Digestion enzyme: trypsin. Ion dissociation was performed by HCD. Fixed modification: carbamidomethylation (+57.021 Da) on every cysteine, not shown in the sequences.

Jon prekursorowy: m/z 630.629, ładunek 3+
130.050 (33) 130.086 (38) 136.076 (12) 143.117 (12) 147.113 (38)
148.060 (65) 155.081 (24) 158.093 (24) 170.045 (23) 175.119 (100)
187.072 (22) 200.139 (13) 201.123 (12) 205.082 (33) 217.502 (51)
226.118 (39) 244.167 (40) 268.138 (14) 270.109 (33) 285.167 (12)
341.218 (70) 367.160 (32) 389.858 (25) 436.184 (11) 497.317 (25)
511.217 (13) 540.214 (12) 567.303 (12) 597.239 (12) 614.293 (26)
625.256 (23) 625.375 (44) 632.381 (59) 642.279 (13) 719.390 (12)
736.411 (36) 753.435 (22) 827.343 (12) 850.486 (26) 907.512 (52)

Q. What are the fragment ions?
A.
mz,ion
147.113,y1
244.167,y2
341.218,y3
497.317,y4
625.375,y5
753.435,y6
850.486,y7
907.512,y8
367.160,b4
511.217,b6
625.256,b7
130.086,y1-NH3
736.411,y6-NH3
436.184,b5-H2O
155.081,internal PG
226.118,internal PQ
270.109,internal PGD
285.167,internal QR

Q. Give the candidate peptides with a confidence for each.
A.
1. PPGDSGNQDDGPQQRPPK, 0.99

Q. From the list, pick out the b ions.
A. b4, b6 and b7.